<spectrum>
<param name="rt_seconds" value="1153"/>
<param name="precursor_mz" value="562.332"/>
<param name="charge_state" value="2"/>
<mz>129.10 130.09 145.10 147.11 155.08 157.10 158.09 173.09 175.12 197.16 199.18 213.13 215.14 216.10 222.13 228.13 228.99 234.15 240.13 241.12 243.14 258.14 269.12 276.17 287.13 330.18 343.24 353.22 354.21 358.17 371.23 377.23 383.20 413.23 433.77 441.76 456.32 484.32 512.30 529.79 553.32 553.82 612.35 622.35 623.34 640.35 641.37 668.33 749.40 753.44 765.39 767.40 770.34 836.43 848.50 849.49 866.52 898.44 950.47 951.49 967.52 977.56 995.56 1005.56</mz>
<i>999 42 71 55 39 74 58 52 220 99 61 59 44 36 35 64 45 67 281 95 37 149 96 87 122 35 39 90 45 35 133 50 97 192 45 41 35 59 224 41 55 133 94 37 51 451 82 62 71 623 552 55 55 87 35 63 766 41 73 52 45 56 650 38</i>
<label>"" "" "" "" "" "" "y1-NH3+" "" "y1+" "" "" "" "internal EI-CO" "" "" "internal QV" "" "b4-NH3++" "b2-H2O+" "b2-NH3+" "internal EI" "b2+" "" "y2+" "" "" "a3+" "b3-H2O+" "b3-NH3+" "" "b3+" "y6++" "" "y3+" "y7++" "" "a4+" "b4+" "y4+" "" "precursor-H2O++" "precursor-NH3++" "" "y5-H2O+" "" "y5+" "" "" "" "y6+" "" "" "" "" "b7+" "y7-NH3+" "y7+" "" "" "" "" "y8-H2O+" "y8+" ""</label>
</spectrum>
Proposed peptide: KEILQVHTR
How sure: almost certain, 99%
Mods: none; Theoretical neutral mass: 1122.6509 Da; Share of listed intensity explained: 58%; Bond coverage: 8 of 8; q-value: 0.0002; Neutral mass: 1122.649 Da

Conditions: Recorded for this sample: organism: Metallosphaera javensis and Candidatus Micrarchaeota ARM-1; material: whole cells; treatment: co-culture with symbiont ARM-1. Cleavage enzyme: trypsin. MS instrument: Orbitrap Exploris 480 | fragmentation: HCD.